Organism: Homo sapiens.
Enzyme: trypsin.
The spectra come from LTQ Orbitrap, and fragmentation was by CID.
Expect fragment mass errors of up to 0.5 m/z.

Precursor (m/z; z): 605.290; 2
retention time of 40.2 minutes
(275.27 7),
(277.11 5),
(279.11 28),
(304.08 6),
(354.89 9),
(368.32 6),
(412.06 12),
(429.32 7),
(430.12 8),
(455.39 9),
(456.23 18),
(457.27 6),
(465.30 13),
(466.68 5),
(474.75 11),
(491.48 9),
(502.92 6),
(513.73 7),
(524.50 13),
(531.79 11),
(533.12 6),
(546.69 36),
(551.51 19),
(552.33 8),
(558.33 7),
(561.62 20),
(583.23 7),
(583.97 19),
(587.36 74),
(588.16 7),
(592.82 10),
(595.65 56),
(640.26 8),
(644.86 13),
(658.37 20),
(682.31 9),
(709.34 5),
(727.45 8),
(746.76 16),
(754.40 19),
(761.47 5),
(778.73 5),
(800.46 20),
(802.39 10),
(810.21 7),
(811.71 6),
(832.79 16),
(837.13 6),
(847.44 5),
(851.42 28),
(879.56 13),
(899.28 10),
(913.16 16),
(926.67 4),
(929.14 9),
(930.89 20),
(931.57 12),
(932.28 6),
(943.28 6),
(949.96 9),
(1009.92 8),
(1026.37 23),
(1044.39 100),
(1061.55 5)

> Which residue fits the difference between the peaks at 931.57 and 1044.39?
The distance between the peaks is 112.82, which fits the residue mass of leucine or isoleucine (L/I), 113.08.

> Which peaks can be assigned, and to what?
279.11 y2 +LM[+15.9949]
465.30 y4 +GE
754.40 y7 +DSS
456.23 b5
658.37 b7 +DS
802.39 b9 +SG
931.57 b10 +E
1044.39 b11 +L
640.26 b7-H2O
727.45 b8-H2O
457.27 b5 iso1

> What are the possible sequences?
IIGATDSSGELM[+15.9949] [0.99]

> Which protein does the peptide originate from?
Chromobox protein homolog 1 (CBX1, P83916), residues 122 to 133; it is shared, with other genes numbering 1.

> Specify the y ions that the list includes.
y2, y4 and y7.